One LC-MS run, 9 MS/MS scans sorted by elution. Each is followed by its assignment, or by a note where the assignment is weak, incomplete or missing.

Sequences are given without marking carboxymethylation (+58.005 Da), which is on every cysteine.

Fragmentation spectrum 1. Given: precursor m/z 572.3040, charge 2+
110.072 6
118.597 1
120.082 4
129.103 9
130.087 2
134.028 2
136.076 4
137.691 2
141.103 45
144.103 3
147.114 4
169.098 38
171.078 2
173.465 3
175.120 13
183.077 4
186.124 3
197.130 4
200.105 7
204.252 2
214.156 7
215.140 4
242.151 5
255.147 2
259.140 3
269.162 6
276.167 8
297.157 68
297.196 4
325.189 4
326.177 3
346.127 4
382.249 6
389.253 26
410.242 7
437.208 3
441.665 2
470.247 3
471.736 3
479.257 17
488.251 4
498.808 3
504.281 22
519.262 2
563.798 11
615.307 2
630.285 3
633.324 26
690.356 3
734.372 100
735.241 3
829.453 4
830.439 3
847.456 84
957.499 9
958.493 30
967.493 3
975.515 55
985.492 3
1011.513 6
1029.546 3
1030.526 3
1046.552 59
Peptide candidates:
1. PAQLTEDITR (almost certain, 99%)
Precursor mass error: +0.3 ppm
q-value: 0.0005
Precursor neutral mass: 1142.593 Da
Order taken from the database: none
What each peak is:
| m/z | ion |
|---|---|
| 734.37 | y6 |
| 847.46 | y7 |
| 297.16 | b3 |
| 1046.55 | y9 |
| 975.52 | y8 |
| 141.10 | a2 |
| 169.10 | b2 |
| 958.49 | y8-17 |
| 389.25 | y3 |
| 633.32 | y5 |
| 504.28 | y4 |
| 479.26 | y8-18^2 |
| 175.12 | y1 |
| 563.80 | precursor-17^2 |
| 957.50 | y8-18 |
| 276.17 | y2 |
| 410.24 | b4 |
| 214.16 | int(QL-28) |
| 200.11 | int(AQ) |
| 269.16 | a3 |
| 382.25 | a4 |
| 242.15 | int(QL) |
| 197.13 | int(LT-18) |
| 215.14 | int(LT) |
| 829.45 | y7-18 |
| 346.13 | int(TED) |
| 259.14 | y2-17 |
| 615.31 | y5-18 |

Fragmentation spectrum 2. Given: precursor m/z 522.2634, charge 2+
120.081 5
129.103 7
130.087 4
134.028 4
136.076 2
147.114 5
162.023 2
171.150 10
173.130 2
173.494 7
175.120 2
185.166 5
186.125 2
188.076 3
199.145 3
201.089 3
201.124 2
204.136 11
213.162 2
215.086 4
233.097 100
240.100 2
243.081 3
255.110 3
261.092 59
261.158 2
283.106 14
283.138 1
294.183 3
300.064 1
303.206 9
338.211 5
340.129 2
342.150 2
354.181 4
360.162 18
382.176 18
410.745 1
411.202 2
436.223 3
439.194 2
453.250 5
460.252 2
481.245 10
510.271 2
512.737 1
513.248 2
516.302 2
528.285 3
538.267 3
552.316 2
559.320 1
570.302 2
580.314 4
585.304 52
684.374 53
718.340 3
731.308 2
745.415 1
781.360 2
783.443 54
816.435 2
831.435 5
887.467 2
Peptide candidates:
1. CVVVGD(-18.01)GAVGK (highly likely, 85%)
Precursor mass error: +0.5 ppm
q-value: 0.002
Precursor neutral mass: 1042.512 Da
Order taken from the database: C1-V2, D6-A8
What each peak is:
| m/z | ion |
|---|---|
| 233.10 | a2 |
| 261.09 | b2 |
| 783.44 | y9 |
| 684.37 | y8 |
| 585.30 | y7 |
| 360.16 | b3 |
| 283.11 | int(GD(-18.01)GA) |
| 204.14 | y2 |
| 171.15 | int(VV-28) |
| 303.21 | y3 |
| 129.10 | y1-18 |
| 147.11 | y1 |
| 130.09 | y1-17 |
| 134.03 | a1 |
| 199.15 | int(VV) |
| 528.29 | y6 |
| 243.08 | b2-18 |
| 510.27 | y6-18 |
| 342.15 | b3-18 |
| 186.13 | y2-18 |

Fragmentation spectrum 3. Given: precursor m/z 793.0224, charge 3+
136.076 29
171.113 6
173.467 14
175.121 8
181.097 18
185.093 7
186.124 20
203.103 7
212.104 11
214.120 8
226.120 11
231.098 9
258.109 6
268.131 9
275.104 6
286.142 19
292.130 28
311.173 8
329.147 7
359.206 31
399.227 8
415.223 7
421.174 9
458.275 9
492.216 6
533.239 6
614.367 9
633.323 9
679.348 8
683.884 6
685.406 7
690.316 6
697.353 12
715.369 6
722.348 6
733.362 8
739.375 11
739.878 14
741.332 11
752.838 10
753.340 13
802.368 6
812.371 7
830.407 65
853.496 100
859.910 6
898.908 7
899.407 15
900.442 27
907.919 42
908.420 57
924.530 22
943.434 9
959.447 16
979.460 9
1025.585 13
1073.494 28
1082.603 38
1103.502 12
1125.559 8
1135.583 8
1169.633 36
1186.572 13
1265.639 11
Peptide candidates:
1. YQEAAPNVAN(+0.98)NTGPHAASCFGAK (about even, 50%)
2. YQEAAPNVANN(+0.98)TGPHAASCFGAK (less likely, 35%)
The peaks do not settle the modification site.
Precursor neutral mass: 2376.045 Da
What each peak is for the first candidate:
| m/z | ion |
|---|---|
| 908.42 | y18^2 13C |
| 907.92 | y18^2 |
| 136.08 | immonium Y |
| 292.13 | b2 |
| 899.41 | y18-17^2 |
| 753.34 | y15^2 13C |
| 1103.50 | y11 |
| 741.33 | y7 |
| 752.84 | y15^2 |
| 943.43 | y19^2 |
| 421.17 | b3 |
| 812.37 | y8 |
| 898.91 | y18-18^2 |
| 275.10 | b2-17 |
| 492.22 | b4 |
| 802.37 | y16^2 |

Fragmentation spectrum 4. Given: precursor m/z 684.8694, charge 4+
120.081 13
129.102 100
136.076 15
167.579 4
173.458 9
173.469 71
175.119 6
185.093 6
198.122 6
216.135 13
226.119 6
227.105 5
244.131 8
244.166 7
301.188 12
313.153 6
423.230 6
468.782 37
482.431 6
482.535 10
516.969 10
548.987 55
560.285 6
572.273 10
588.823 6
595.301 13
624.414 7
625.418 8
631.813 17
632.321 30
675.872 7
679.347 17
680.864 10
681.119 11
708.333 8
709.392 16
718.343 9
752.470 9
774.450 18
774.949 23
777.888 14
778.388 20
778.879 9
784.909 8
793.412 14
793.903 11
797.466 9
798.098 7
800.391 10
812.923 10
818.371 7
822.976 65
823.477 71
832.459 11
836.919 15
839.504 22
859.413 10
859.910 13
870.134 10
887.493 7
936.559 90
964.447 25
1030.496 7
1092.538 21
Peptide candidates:
1. KDVNDTGSFKPPEVASKPSGAPIIGPK (almost certain, 99%)
Precursor mass error: -0.3 ppm
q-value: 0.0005
Precursor neutral mass: 2735.448 Da
Order taken from the database: V3-D5, T6-F9, P12-S16, G20-A21, P22-I24, P26-K27
What each peak is:
| m/z | ion |
|---|---|
| 129.10 | y1-18 |
| 936.56 | y10 |
| 823.48 | y17^2 13C |
| 822.98 | y17^2 |
| 548.99 | y17^3 |
| 468.78 | y10^2 |
| 964.45 | b9 |
| 774.95 | y16^2 13C |
| 839.50 | y9 |
| 1092.54 | b10 |
| 774.45 | y16^2 |
| 836.92 | b16^2 |
| 595.30 | b11^2 |
| 120.08 | immonium F |
| 216.14 | a2 |
| 301.19 | y3 |
| 572.27 | b5 |
| 870.13 | y26^3 |
| 752.47 | y8 |
| 244.13 | b2 |
| 624.41 | y6 |
| 244.17 | y2 |
| 226.12 | b2-18 |
| 185.09 | int(PS) |
| 423.23 | int(PPEV) |
| 313.15 | int(PSGA) |
| 227.11 | b2-17 |

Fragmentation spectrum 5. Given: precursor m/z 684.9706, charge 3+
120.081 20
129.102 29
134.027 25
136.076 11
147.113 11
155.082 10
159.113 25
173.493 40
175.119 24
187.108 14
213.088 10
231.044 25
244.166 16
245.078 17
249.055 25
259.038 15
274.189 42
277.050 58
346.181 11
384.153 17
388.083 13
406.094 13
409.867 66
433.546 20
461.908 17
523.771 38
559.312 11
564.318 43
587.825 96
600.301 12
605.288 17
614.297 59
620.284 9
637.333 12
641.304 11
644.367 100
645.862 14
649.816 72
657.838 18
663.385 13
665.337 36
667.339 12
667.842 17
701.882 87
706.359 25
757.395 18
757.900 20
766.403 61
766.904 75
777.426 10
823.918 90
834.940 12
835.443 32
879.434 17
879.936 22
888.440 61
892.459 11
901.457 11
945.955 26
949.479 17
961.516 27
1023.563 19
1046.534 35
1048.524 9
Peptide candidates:
1. CDEDEDIGRPQVFSEVR with an M+1 precursor (almost certain, 99%)
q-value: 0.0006
Precursor neutral mass: 2051.890 Da (M+1 peak)
Order taken from the database: P10-V12, F13-E15
What each peak is:
| m/z | ion |
|---|---|
| 644.37 | y11^2 |
| 587.83 | y10^2 |
| 823.92 | y14^2 |
| 701.88 | y12^2 |
| 766.90 | y13^2 13C |
| 888.44 | y15^2 |
| 766.40 | y13^2 |
| 277.05 | b2 |
| 274.19 | y2 |
| 961.52 | y8 |
| 945.96 | y16^2 |
| 249.06 | a2 |
| 134.03 | a1 |
| 175.12 | y1 |
| 879.94 | y15-17^2 |
| 757.90 | y13-18^2 13C |
| 120.08 | immonium F |
| 757.40 | y13-18^2 |
| 245.08 | int(DE) |
| 879.43 | y15-18^2 |
| 259.04 | b2-18 |
| 406.09 | b3 |
| 388.08 | b3-18 |
| 637.33 | y5 |
| 559.31 | y9^2 |

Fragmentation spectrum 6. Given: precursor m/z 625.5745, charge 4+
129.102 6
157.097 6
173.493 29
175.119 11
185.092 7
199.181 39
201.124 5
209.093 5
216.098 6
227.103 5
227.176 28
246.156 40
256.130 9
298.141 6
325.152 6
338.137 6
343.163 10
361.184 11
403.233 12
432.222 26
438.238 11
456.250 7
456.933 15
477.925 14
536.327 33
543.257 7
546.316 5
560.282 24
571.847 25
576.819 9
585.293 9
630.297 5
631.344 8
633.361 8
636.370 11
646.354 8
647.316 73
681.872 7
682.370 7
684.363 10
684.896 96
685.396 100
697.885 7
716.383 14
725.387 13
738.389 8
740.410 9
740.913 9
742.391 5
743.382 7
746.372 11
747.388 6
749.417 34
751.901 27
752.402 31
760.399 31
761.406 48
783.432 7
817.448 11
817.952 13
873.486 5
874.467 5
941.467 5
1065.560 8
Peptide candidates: no peptide assigned
Precursor neutral mass: 2498.269 Da

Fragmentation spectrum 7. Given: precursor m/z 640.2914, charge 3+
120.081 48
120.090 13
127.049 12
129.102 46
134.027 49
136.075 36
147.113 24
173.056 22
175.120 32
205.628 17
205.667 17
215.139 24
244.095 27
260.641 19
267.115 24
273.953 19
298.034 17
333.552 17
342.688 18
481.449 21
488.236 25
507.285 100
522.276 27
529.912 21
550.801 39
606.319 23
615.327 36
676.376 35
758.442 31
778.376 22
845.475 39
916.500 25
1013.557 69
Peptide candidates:
1. N(+0.98)GCGGEIESPASSFHVLR (highly likely, 90%)
Precursor mass error: -0.2 ppm
Precursor neutral mass: 1917.852 Da
Order taken from the database: N1-G2, C3-I7, S13-L17
What each peak is:
| m/z | ion |
|---|---|
| 507.29 | y9^2 |
| 1013.56 | y9 |
| 120.08 | immonium F |
| 550.80 | y10^2 |
| 845.48 | y7 |
| 615.33 | y11^2 |
| 175.12 | y1 |
| 758.44 | y6 |
| 244.10 | int(GGE) |
| 916.50 | y8 |
| 606.32 | y11-18^2 |
| 173.06 | b2 |

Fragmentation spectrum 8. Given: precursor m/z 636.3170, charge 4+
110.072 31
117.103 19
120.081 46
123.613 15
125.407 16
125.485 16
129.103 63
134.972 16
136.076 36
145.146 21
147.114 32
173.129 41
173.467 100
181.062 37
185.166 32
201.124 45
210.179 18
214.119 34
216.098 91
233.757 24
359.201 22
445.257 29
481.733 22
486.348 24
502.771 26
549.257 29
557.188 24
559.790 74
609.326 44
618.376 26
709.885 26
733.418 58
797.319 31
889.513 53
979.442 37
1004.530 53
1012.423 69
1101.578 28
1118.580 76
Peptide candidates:
1. SQYAHYFDLSLVNN(+0.98)GVDETLKK (highly likely, 90%)
Precursor mass error: +0.1 ppm
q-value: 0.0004
Precursor neutral mass: 2541.239 Da
Order taken from the database: S1-Q2, Y3-D8, L9-L11, G15-V16, E18-K21
What each peak is:
| m/z | ion |
|---|---|
| 216.10 | b2 |
| 1118.58 | y10 |
| 559.79 | y10^2 |
| 1012.42 | b8 |
| 129.10 | y1-18 |
| 733.42 | y6 |
| 889.51 | y8 |
| 1004.53 | y9 |
| 120.08 | immonium F |
| 201.12 | int(LS) |
| 609.33 | y11^2 |
| 173.13 | int(LS-28) |
| 136.08 | immonium Y |
| 214.12 | int(VN) |
| 147.11 | y1 |
| 110.07 | immonium H |
| 445.26 | y8^2 |
| 618.38 | y5 |
| 502.77 | y9^2 |

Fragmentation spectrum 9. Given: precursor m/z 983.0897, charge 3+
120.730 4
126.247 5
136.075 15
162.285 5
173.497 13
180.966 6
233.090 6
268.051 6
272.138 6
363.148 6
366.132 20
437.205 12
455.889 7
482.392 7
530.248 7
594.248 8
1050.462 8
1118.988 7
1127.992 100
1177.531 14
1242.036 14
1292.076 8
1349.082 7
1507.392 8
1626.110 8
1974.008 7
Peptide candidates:
1. YSDVEVPASVTGYSFASDGDSGTCSPLR plus a sodium ion in place of a proton (+21.982 Da), site not determined (about even, 40%)
Precursor neutral mass: 2946.247 Da
What each peak is:
| m/z | ion |
|---|---|
| 1127.99 | y22^2 |
| 366.13 | b3 |
| 136.08 | immonium Y |
| 1177.53 | y23^2 |
| 1242.04 | y24^2 |
| 1050.46 | y10 |
| 594.25 | b5 |
| 1349.08 | y26^2 |
| 1118.99 | y22-18^2 |
| 233.09 | b2-18 |

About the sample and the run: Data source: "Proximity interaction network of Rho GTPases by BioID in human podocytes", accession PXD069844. The sample derives from Homo sapiens. Conditions of this sample: material: immortalized podocytes, streptavidin pulldown; treatment: BioID bait Rac1; genotype: wild type. Proteins were subjected to digestion with trypsin. Spectra were acquired on Orbitrap Fusion.